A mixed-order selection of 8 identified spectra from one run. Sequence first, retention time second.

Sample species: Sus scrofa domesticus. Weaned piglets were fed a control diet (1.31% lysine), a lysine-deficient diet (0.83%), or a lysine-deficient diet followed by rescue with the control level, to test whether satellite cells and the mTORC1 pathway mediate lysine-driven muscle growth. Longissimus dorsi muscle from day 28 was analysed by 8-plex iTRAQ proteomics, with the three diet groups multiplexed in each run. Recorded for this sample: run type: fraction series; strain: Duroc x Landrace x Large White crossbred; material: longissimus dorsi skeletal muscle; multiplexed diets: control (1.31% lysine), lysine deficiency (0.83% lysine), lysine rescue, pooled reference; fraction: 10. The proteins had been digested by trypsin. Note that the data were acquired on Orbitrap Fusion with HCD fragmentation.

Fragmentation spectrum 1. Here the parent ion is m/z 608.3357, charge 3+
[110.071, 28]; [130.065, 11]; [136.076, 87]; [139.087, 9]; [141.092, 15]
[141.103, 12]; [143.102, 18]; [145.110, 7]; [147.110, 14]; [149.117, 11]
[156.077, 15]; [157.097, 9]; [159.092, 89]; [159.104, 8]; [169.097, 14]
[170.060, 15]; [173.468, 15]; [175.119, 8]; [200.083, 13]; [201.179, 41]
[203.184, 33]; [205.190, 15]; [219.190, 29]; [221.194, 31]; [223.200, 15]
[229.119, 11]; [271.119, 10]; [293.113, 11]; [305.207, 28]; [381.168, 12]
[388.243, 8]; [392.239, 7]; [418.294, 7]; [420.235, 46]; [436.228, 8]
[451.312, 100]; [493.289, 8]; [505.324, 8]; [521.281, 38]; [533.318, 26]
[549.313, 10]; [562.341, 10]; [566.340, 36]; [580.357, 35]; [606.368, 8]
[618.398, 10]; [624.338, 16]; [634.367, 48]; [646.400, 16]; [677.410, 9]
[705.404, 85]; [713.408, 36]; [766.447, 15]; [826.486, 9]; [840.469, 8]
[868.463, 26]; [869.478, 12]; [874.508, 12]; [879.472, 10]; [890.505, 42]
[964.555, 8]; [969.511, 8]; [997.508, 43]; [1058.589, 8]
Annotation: y1 at 451.31, y2 at 566.34, y3 at 713.41, y4 at 826.49, b1 at 392.24, b2 at 521.28, b3 at 634.37, b4 at 705.40, b5 at 868.46, b6 at 997.51, y2-NH3 at 549.31, a2 at 493.29, a3 at 606.37, a4 at 677.41, a5 at 840.47, a6 at 969.51, imm Y at 136.08
Interpretation: [iTRAQ8plex]-SELAYEIFDK[iTRAQ8plex] (confidence 99%)
Eluted at 59.7 min

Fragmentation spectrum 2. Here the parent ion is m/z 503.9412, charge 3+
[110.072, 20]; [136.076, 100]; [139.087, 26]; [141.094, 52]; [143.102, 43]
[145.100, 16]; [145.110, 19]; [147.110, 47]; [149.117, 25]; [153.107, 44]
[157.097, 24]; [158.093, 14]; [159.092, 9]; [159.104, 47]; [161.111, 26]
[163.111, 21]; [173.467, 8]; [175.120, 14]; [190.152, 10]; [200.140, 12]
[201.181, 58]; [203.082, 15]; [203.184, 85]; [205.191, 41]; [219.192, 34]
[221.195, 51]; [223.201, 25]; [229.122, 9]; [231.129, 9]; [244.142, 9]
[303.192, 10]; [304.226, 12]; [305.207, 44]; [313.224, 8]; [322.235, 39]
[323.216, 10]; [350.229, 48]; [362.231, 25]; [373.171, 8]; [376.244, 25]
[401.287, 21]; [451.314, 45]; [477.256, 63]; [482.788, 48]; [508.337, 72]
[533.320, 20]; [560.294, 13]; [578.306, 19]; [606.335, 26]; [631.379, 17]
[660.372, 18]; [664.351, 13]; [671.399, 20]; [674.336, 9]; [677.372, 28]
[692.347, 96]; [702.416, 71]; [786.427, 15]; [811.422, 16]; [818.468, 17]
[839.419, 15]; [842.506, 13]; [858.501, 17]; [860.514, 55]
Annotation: y1 at 451.31, y2 at 508.34, y3 at 671.40, y4 at 818.47, b1 at 362.23, b2 at 477.26, b3 at 578.31, b4 at 692.35, b5 at 839.42, b3-H2O at 560.29, b4-H2O at 674.34, a4 at 664.35, a5 at 811.42, imm Y at 136.08
Interpretation: [iTRAQ8plex]-GDTNFYGK[iTRAQ8plex] (confidence 99%)
Eluted at 33.6 min

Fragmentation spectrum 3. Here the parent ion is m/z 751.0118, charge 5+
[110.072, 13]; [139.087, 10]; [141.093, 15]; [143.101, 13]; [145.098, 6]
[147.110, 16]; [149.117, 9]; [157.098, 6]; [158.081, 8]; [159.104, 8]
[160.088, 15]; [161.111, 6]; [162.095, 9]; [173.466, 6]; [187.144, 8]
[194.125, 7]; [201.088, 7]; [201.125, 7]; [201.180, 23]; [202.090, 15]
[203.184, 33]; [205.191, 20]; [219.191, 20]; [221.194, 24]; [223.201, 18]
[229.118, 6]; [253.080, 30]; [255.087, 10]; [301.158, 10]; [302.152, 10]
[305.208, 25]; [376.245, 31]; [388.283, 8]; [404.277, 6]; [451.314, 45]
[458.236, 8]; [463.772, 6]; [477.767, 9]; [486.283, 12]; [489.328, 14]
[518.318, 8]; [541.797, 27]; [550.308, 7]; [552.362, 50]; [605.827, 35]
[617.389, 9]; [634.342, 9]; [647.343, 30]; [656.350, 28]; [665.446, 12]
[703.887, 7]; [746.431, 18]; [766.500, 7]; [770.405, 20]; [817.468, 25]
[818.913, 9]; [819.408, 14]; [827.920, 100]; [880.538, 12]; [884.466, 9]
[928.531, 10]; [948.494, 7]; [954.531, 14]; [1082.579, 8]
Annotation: y1 at 451.31, y2 at 552.36, y3 at 665.45, y4 at 766.50, y5 at 880.54, y11++ at 928.53, b1 at 376.25, b2 at 489.33, b3 at 617.39, b4 at 746.43, b5 at 817.47, b6 at 954.53, b6++ at 477.77, b7 at 1082.58, b7++ at 541.80, b8++ at 605.83, b9++ at 656.35, b11++ at 770.41, b12++ at 827.92, b13++ at 884.47, b14++ at 948.49, b9-H2O++ at 647.34, b10-H2O++ at 703.89, b12-H2O++ at 818.91, b12-NH3++ at 819.41, int EA at 201.09, int LD at 229.12, imm H at 110.07
Interpretation: [iTRAQ8plex]-ALQEAHQQTLDDLQAEEDK[iTRAQ8plex]VNTLTK[iTRAQ8plex] (confidence 99%)
Eluted at 67.8 min

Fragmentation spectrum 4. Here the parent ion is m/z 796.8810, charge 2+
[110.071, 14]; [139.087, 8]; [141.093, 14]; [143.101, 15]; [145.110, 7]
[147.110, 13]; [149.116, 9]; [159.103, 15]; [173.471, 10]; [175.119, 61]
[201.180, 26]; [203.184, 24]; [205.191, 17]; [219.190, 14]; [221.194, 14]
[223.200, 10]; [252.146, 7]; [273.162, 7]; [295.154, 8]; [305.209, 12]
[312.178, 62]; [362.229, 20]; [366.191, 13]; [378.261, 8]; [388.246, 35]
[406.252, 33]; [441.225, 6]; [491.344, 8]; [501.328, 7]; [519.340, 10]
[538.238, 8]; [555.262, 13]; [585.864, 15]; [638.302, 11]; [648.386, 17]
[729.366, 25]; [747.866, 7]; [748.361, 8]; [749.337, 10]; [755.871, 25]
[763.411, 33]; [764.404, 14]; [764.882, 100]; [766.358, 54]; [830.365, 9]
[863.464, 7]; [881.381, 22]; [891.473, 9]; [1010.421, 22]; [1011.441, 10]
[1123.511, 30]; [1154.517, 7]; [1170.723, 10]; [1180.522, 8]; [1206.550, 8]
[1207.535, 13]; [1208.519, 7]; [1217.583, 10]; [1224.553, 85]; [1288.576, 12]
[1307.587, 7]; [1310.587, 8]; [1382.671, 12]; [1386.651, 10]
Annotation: y1 at 175.12, y2 at 312.18, y3 at 441.23, y4 at 555.26, y6 at 830.37, b2 at 519.34, b3 at 648.39, b4 at 763.41, b5 at 891.47, y2-NH3 at 295.15, y4-NH3 at 538.24, y5-CH4SO at 638.30, y6-CH4SO at 766.36, y7-CH4SO at 881.38, y9-CH4SO at 1123.51, b2-H2O at 501.33, a1 at 378.26, a2 at 491.34, prec-CH4SO++ at 764.88, imm H at 110.07
Interpretation: [iTRAQ8plex]-TLEDQM[Oxidation]NEHR (confidence 99%)
Eluted at 15.0 min

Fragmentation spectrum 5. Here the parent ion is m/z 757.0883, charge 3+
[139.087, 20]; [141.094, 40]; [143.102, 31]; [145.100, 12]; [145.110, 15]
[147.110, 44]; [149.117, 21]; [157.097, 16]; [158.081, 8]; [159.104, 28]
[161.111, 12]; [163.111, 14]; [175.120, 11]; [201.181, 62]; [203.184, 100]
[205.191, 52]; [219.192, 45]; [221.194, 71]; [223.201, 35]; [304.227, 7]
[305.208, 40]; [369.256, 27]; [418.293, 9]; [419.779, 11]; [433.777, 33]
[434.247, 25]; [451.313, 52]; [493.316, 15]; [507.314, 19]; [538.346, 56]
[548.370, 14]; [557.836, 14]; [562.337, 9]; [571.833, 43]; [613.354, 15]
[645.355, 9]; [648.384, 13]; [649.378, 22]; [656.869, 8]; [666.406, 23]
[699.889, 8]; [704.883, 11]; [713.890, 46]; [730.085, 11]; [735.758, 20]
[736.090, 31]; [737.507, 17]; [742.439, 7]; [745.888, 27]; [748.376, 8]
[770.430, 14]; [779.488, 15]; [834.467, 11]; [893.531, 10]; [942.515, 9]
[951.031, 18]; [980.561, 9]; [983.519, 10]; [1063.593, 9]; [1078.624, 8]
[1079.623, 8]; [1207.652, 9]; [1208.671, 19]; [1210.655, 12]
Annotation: y1 at 451.31, y2 at 538.35, y3 at 666.41, y4 at 779.49, y5 at 893.53, y6 at 980.56, b1 at 737.51, b1++ at 369.26, b2++ at 433.78, b3++ at 507.31, b4++ at 571.83, b5++ at 645.36, b7++ at 745.89, y3-NH3 at 649.38, y7-CH4SO at 1063.59, prec-CH4SO+++ at 735.76, prec-CH4SO+++ iso1 at 736.09
Interpretation: [iTRAQ8plex]-K[iTRAQ8plex]EFEM[Oxidation]SNLQSK[iTRAQ8plex] (confidence 99%)
Eluted at 31.9 min

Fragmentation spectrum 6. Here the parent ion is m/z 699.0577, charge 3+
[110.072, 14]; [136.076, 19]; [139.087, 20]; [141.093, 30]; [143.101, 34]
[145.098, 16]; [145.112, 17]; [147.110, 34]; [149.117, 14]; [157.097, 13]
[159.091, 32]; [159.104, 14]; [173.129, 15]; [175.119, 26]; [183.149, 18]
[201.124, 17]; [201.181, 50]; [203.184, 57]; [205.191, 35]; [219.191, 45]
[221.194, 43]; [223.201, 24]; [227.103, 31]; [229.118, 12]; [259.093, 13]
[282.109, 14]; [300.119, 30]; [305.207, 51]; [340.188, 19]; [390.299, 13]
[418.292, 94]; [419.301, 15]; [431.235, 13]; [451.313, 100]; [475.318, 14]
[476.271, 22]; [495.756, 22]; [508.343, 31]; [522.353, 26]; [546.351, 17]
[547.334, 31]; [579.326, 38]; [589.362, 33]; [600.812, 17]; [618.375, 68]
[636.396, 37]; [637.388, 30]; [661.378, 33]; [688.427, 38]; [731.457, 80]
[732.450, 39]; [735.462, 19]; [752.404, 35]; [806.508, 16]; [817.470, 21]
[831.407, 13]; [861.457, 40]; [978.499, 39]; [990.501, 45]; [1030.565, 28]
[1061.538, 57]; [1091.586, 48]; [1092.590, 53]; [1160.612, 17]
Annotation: y1 at 451.31, y2 at 522.35, y3 at 636.40, y4 at 735.46, y5 at 806.51, b1 at 418.29, b2 at 546.35, b3 at 661.38, b5 at 861.46, b6 at 990.50, b7 at 1061.54, b8 at 1160.61, a1 at 390.30
Interpretation: [iTRAQ8plex]-LQDAEEAVEAVNAK[iTRAQ8plex] (confidence 99%)
Eluted at 58.8 min

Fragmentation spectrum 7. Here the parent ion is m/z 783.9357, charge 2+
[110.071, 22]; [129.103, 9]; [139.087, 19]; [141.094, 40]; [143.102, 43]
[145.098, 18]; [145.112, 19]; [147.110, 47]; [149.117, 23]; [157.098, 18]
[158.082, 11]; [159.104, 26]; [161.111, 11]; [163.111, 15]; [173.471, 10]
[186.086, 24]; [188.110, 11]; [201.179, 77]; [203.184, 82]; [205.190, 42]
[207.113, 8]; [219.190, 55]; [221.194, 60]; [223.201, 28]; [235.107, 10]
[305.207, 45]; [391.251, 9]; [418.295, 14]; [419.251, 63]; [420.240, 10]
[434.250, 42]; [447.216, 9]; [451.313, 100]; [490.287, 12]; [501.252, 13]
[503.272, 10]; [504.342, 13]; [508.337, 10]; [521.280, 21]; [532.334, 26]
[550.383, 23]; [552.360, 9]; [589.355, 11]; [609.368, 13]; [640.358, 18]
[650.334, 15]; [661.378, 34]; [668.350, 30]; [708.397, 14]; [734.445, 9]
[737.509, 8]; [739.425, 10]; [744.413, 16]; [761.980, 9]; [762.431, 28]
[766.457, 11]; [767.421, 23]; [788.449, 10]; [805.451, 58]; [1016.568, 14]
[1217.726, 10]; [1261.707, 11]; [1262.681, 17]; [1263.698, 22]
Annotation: y1 at 451.31, y3 at 708.40, y4 at 805.45, b1 at 419.25, b2 at 532.33, b3 at 661.38, b4 at 762.43, b4-H2O at 744.41, a1 at 391.25, a2 at 504.34
Interpretation: [iTRAQ8plex]-NLETPPC[Carbamidomethyl]K[iTRAQ8plex] (confidence 98%)
Eluted at 30.6 min

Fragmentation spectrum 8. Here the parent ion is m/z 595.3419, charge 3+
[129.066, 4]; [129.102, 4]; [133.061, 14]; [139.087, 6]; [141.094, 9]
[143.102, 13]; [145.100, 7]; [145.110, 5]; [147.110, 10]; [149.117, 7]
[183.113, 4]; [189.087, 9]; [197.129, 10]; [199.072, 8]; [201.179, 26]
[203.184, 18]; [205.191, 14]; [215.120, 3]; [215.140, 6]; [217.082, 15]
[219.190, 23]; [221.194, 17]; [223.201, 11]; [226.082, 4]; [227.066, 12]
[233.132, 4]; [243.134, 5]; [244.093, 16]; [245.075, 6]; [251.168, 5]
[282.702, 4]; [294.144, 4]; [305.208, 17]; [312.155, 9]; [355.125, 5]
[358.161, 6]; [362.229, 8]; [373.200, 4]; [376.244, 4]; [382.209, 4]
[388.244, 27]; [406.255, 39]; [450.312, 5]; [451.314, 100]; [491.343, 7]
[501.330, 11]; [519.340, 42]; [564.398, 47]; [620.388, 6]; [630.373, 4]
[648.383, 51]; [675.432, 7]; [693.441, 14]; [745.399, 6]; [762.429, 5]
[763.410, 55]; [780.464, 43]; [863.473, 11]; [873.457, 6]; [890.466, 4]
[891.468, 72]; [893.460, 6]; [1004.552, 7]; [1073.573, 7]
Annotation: y1 at 451.31, y2 at 564.40, y2++ at 282.70, y3 at 693.44, y4 at 780.46, b1 at 406.26, b2 at 519.34, b3 at 648.38, b4 at 763.41, b5 at 891.47, b6 at 1004.55, y3-H2O at 675.43, b2-H2O at 501.33, b3-H2O at 630.37, b4-H2O at 745.40, b5-H2O at 873.46, b7-H2O at 1073.57, a2 at 491.34, a3 at 620.39, a5 at 863.47, int SE-CO at 189.09, int SE-H2O at 199.07, int LE-CO at 215.14, int SE at 217.08, int ED-H2O at 227.07, int LE at 243.13, int DQ at 244.09, int ED at 245.08, int LED at 358.16, cleaved tag at 305.21
Interpretation: [iTRAQ8plex]-TLEDQLSELK[iTRAQ8plex] (confidence 99%)
Eluted at 55.8 min